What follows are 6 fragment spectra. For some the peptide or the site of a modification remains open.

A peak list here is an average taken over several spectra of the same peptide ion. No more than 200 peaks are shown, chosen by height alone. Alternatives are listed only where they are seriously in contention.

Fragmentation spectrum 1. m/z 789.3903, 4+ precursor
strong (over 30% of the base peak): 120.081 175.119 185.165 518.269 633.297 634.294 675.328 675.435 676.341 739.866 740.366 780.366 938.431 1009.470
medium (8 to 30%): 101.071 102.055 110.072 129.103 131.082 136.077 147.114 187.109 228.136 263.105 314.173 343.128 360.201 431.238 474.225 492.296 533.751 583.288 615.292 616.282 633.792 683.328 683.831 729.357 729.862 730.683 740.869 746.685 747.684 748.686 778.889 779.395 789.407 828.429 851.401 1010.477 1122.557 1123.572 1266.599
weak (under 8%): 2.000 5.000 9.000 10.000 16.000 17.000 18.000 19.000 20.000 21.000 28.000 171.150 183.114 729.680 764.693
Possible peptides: {"MNAM[+15.9949]IVDSSALTEQVVIDVLASAFDSAGQR": 0.60, "M[+15.9949]NAMIVDSSALTEQVVIDVLASAFDSAGQR": 0.30}
These differ only in where the modification sits.
Annotated peaks, taking the likeliest candidate: 518.27 is y5, 633.30 is y6, 120.08 is imm. F, 780.37 is y7, 175.12 is y1, 938.43 is y9, 634.29 is y6 isotope, 1009.47 is y10, 360.20 is y3, 851.40 is y8, 431.24 is y4, 1010.48 is y10 isotope, 1122.56 is y11, 228.14 is internal QV, 101.07 is imm. Q, 615.29 is y6-H2O, 102.06 is imm. E, 263.11 is internal FD, 1123.57 is y11 isotope

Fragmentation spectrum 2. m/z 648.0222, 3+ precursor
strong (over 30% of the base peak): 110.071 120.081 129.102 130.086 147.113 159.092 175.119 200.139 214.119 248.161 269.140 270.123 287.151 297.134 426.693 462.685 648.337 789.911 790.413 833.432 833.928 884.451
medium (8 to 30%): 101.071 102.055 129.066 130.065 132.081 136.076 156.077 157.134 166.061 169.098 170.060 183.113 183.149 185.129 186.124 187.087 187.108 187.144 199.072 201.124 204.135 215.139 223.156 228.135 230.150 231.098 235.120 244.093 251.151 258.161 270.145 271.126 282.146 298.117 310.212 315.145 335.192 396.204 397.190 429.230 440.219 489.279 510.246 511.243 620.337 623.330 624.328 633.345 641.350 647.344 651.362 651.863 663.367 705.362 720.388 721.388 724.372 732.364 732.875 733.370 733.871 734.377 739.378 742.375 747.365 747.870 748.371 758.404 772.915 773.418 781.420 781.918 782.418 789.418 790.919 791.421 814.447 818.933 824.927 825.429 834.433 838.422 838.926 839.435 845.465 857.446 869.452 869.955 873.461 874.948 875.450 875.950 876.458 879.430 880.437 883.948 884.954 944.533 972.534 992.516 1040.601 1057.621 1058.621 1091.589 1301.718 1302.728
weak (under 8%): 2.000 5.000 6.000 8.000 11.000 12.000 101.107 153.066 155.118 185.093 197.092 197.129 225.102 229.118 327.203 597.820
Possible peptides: {"QWVNLPLVLHGASGLSTK and a sodium ion in place of a proton (+21.982 Da), position not fixed by the fragments": 0.90}
Annotated peaks: 110.07 is imm. H, 297.13 is b2-H2O, 287.15 is a2, 159.09 is imm. W, 1301.72 is y13, 623.33 is b5-H2O, 510.25 is b4-H2O, 720.39 is b6-H2O, 879.43 is y9, 742.38 is y8, 101.07 is a1, 992.52 is y10, 651.36 is y13²⁺, 1302.73 is y13 isotope, 298.12 is b2-NH3, 315.15 is b2, 651.86 is y13²⁺ isotope, 310.21 is internal PLV, 624.33 is b5-H2O isotope, 396.20 is b3-H2O, 724.37 is y8-H2O, 880.44 is y9 isotope, 1091.59 is y11, 721.39 is b6-H2O isotope, 397.19 is b3-NH3, 814.45 is y16²⁺, 511.24 is b4-H2O isotope, 440.22 is y9²⁺, 641.35 is b5, 169.10 is y1, 327.20 is internal VNL, 101.11 is imm. K

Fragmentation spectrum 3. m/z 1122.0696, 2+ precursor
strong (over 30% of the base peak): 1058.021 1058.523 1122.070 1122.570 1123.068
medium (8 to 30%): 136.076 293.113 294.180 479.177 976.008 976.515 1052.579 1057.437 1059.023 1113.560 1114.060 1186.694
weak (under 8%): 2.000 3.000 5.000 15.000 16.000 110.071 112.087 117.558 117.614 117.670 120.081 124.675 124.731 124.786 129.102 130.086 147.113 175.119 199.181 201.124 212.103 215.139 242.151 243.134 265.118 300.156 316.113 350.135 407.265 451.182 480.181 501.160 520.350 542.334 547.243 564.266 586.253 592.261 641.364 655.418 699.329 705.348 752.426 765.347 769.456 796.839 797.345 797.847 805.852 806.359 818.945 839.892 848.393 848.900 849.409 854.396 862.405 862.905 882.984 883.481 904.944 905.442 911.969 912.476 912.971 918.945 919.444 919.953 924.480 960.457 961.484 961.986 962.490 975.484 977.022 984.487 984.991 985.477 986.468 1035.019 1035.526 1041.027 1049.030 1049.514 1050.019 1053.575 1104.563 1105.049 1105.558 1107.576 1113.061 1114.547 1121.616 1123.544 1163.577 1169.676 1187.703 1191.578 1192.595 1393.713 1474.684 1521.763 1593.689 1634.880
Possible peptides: {"YEGEIIQSDRPGENILLFK and a sodium ion in place of a proton (+21.982 Da), position not fixed by the fragments": 0.99}
Annotated peaks: 1122.57 is prec²⁺ isotope, 1122.07 is prec²⁺, 1123.07 is prec²⁺ 2nd isotope, 976.52 is y17²⁺ isotope, 1113.56 is prec-NH3²⁺, 976.01 is y17²⁺, 1114.06 is prec-NH3²⁺ isotope, 136.08 is imm. Y, 479.18 is b4, 293.11 is b2, 1052.58 is y9, 265.12 is a2, 350.14 is b3, 1113.06 is prec-H2O²⁺, 1053.58 is y9 isotope, 1114.55 is prec-NH3²⁺ 2nd isotope, 752.43 is y6-NH3, 977.02 is y17²⁺ 2nd isotope, 882.98 is y15²⁺, 120.08 is imm. F, 769.46 is y6, 564.27 is a5, 592.26 is b5, 1191.58 is b10, 316.11 is internal EGE, 451.18 is a4, 883.48 is y15²⁺ isotope, 1393.71 is y12-NH3, 1474.68 is b13, 300.16 is internal GEI, 542.33 is y4, 480.18 is b4 isotope, 1634.88 is y14-NH3, 655.42 is y5, 705.35 is b6, 1163.58 is a10, 1192.60 is b10 isotope, 1521.76 is y13-NH3, 112.09 is imm. R-NH3

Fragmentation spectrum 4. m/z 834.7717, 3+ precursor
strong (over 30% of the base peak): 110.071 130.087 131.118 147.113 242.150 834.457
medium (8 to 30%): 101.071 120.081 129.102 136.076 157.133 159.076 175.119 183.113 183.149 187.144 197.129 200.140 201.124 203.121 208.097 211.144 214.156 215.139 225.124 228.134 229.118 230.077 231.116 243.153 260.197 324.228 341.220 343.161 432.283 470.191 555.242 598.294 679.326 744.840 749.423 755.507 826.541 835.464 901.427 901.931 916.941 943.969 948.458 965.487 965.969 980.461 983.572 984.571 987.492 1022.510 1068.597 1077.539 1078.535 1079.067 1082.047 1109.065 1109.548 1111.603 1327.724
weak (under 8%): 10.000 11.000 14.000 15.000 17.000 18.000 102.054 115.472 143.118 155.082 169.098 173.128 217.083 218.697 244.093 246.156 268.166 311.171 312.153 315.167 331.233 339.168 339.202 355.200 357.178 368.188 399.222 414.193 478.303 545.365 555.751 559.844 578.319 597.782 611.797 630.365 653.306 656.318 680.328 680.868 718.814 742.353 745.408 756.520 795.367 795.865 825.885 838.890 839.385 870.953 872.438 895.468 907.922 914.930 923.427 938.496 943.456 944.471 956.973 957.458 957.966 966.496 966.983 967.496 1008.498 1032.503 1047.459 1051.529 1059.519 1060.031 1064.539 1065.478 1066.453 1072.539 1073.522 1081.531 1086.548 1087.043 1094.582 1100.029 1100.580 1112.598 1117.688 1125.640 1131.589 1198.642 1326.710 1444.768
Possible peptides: {"IQVTGSEGELGIYPGHAPLLTAIK, carrying a potassium ion in place of a proton (+37.956 Da) at an undetermined site": 0.90}
Annotated peaks: 242.15 is b2, 147.11 is y1, 130.09 is y1-NH3, 110.07 is imm. H, 129.10 is y1-H2O, 136.08 is imm. Y, 225.12 is b2-NH3, 755.51 is y7, 260.20 is y2, 214.16 is a2, 243.15 is b2 isotope, 432.28 is y4, 101.07 is imm. Q, 341.22 is b3, 1077.54 is b21-H2O²⁺, 826.54 is y8, 1022.51 is y20-NH3²⁺, 324.23 is internal PLL, 838.89 is b16²⁺, 331.23 is y3, 1072.54 is y21-H2O²⁺, 839.39 is b16²⁺ isotope, 1087.04 is b21²⁺ isotope, 545.37 is y5, 102.05 is imm. E, 756.52 is y7 isotope, 1086.55 is b21²⁺

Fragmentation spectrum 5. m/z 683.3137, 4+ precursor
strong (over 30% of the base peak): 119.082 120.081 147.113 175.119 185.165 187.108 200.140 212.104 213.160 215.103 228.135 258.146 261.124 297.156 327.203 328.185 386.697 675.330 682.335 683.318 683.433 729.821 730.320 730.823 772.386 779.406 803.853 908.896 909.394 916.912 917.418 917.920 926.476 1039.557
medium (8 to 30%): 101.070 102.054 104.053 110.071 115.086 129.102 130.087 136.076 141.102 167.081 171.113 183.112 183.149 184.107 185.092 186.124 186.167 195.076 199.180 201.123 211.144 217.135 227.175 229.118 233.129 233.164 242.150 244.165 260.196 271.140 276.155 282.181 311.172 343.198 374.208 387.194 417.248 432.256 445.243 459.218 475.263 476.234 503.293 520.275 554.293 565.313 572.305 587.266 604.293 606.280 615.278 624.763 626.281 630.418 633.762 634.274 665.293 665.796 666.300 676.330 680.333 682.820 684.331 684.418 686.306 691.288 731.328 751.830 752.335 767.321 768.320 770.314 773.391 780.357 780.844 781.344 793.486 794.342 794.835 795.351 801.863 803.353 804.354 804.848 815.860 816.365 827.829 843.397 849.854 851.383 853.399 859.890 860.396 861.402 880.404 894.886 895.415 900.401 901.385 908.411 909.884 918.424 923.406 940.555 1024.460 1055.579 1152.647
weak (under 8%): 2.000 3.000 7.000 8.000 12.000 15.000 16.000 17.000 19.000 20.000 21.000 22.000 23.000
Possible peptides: {"TQTGALIMIFDSADGAADAAPAQAEEK, carrying a potassium ion in place of a proton (+37.956 Da) at an undetermined site": 0.90}
Annotated peaks: 120.08 is imm. F, 772.39 is y7, 212.10 is b2-H2O, 386.70 is y7²⁺, 147.11 is y1, 297.16 is internal PAQ, 675.33 is y6, 683.32 is prec⁴⁺, 258.15 is y2-H2O, 129.10 is y1-H2O, 476.23 is y4, 773.39 is y7 isotope, 130.09 is y1-NH3, 604.29 is y5, 104.05 is imm. M, 343.20 is internal TGAL, 387.19 is y3-H2O, 676.33 is y6 isotope, 459.22 is b5, 101.07 is imm. Q, 276.16 is y2, 770.31 is y16²⁺, 572.31 is b6, 102.05 is imm. E, 242.15 is internal GAL, 587.27 is y5-NH3, 554.29 is b6-H2O, 311.17 is internal AAPA, 271.14 is internal AQA, 626.28 is internal PAQAEE, 606.28 is y13-NH3²⁺, 691.29 is y14²⁺, 827.83 is y17²⁺

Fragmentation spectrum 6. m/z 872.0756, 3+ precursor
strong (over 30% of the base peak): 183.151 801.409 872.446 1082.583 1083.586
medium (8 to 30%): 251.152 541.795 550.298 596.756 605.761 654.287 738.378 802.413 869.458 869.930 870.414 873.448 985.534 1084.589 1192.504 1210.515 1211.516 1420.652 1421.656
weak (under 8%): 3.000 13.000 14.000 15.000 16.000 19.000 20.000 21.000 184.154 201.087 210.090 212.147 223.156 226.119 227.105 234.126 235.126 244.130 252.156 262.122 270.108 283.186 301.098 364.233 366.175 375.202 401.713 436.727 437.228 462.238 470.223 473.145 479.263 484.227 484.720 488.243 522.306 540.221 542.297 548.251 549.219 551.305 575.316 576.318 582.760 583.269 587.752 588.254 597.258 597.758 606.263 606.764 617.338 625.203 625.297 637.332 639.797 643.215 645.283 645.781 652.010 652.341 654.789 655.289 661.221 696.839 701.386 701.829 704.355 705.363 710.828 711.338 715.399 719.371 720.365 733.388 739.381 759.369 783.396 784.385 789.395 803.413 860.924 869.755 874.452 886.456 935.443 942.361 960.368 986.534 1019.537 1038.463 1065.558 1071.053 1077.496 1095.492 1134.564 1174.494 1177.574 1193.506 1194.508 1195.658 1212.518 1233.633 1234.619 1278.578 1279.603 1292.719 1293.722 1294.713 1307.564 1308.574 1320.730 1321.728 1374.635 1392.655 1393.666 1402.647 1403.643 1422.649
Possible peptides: {"IHLDASM[+15.9949]SC[+57.0215]ADDSIPLAPETVAER": 0.99}
Annotated peaks: 1082.58 is y10, 801.41 is y7, 1083.59 is y10 isotope, 802.41 is y7 isotope, 251.15 is b2, 541.80 is y10²⁺, 1084.59 is y10 2nd isotope, 550.30 is b5, 985.53 is y9, 575.32 is y5, 542.30 is y10²⁺ isotope, 364.23 is b3, 803.41 is y7 2nd isotope, 223.16 is a2, 201.09 is internal AE, 479.26 is b4, 986.53 is y9 isotope, 704.36 is y6, 436.73 is y8²⁺, 576.32 is y5 isotope, 551.31 is b5 isotope, 522.31 is a5, 637.33 is b6, 375.20 is y3, 705.36 is y6 isotope, 1065.56 is y10-NH3, 366.18 is internal HLD, 1195.66 is y11, 1038.46 is b10-CH4SO, 437.23 is y8²⁺ isotope, 720.37 is b7-CH4SO, 227.11 is internal PE, 783.40 is y7-H2O, 252.16 is b2 isotope

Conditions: The origin of the sample is Escherichia coli. Acquired with HCD fragmentation.